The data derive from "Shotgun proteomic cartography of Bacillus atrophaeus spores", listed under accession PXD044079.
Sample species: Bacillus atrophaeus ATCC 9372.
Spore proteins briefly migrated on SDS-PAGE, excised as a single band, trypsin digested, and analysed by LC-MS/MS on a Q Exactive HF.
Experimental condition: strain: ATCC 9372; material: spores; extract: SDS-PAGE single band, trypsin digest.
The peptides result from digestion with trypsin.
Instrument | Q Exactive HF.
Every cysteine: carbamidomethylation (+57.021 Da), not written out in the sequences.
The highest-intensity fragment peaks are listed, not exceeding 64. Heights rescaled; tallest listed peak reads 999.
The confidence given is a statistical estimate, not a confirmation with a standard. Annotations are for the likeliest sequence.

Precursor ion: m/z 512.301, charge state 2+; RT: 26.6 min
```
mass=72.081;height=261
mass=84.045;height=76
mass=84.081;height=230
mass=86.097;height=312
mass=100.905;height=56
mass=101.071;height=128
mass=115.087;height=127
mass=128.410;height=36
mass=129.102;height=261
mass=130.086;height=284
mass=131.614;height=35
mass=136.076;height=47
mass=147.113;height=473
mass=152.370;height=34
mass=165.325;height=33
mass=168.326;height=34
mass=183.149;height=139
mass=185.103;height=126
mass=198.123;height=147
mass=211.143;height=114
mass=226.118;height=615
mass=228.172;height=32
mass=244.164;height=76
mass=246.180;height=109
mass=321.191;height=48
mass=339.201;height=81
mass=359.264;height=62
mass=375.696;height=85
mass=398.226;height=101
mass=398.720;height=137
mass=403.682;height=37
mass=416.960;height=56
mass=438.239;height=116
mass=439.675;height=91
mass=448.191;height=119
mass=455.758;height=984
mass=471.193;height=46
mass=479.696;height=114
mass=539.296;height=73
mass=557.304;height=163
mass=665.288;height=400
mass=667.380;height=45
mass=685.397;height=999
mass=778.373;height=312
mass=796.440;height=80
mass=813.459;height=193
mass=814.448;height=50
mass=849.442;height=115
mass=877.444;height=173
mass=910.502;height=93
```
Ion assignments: y1 (147.113), y6 (685.397), y7 (813.459), y8 (910.502), y8^2+ (455.758), b2 (211.143), b3 (339.201), y1-18 (129.102), y1-17 (130.086), y6-18 (667.380), y7-18^2+ (398.226), y7-17^2+ (398.720), b3-18 (321.191), a2 (183.149), internal PQ-28 (198.123), internal PQ (226.118), imm Q-17 (84.045), imm K-17 (84.081), imm L/I (86.097), imm Q (101.071)
First choice: IPQPIRGDK
Confidence: confident
Not ruled out: nothing close
Modifications: none
Elemental formula: C45H78N14O13
Theoretical neutral mass: 1022.5873 Da
Share of listed intensity explained: 64%
Bonds covered: 4 of 8
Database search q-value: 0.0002
From protein: OxdC1 (BATR1942_09125, A0ABM5LXZ9)
Residues whose order the peaks leave open: P4-D8